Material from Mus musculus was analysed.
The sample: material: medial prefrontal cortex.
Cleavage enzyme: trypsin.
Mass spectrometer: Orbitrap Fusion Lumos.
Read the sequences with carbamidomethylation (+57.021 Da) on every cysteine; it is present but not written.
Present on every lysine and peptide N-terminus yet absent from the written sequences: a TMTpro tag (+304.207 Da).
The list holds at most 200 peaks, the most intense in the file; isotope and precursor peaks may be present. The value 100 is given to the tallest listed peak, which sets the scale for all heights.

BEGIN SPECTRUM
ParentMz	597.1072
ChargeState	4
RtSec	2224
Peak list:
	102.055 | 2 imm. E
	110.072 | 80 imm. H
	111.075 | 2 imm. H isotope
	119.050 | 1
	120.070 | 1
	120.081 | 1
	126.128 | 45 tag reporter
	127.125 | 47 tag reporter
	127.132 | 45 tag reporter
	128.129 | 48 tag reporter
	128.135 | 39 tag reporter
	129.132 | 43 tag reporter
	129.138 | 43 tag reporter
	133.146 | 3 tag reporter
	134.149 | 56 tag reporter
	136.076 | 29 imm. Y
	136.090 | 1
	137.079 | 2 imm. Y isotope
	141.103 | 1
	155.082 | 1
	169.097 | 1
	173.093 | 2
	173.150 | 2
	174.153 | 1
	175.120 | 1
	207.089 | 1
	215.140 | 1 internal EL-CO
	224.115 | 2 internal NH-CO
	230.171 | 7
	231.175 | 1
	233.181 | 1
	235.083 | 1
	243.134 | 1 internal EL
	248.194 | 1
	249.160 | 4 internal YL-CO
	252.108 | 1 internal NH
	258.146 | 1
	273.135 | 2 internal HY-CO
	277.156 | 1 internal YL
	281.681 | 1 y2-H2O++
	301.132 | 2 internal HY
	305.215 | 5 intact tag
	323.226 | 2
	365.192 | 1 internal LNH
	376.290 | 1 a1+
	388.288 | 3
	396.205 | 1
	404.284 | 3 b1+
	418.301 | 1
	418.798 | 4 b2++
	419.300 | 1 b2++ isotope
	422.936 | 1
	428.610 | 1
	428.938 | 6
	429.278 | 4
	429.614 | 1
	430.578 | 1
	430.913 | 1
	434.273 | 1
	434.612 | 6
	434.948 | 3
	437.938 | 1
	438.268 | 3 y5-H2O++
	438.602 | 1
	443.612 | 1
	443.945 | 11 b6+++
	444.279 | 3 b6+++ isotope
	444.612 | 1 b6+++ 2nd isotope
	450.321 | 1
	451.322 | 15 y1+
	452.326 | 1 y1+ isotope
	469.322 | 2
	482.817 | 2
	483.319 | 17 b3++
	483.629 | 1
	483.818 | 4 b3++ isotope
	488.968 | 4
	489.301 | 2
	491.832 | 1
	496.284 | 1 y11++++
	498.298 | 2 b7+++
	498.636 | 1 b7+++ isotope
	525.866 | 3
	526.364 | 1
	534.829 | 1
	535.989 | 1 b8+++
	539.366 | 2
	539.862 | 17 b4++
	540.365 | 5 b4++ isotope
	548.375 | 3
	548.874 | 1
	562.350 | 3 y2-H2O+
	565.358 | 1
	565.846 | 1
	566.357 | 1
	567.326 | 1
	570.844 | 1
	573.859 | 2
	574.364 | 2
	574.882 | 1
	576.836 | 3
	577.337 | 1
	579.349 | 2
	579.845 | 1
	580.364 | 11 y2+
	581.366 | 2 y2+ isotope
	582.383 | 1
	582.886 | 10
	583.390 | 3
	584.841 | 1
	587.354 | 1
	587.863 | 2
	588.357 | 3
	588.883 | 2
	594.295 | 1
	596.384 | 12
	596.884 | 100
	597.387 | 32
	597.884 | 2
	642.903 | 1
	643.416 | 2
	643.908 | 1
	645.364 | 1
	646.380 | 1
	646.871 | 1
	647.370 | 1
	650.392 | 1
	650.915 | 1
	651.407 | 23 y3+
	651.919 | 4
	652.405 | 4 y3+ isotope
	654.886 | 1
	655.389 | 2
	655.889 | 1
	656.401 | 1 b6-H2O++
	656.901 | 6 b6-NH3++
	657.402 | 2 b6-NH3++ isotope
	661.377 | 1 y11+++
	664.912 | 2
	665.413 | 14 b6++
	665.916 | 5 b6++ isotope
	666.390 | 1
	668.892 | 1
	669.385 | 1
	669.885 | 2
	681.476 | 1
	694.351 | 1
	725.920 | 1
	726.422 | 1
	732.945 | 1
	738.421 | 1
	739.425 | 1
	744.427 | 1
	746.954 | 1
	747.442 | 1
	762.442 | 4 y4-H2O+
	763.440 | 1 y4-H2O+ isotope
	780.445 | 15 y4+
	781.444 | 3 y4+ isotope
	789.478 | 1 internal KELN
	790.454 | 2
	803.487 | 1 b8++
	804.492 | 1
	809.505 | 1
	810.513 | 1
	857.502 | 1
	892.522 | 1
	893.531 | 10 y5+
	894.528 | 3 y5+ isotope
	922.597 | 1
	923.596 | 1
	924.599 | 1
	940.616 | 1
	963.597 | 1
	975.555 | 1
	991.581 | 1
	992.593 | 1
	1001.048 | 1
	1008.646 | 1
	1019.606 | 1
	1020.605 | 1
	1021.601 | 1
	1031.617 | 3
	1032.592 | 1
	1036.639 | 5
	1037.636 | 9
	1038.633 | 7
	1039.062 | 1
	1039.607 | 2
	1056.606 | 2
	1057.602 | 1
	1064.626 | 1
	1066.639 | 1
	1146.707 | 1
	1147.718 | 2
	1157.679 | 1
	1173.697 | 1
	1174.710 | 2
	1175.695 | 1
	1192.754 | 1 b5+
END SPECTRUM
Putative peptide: VKELNHYLEAEK
ID confidence: very strong, 99%
Modified residues: only the fixed ones
Monoisotopic mass: 2384.3885 Da
Precursor error: +4.7 ppm
Backbone bonds with an ion: 11 of 11
Protein's organism: Mus musculus
Precursor neutral mass: 2384.400 Da
Order not shown by the fragments: none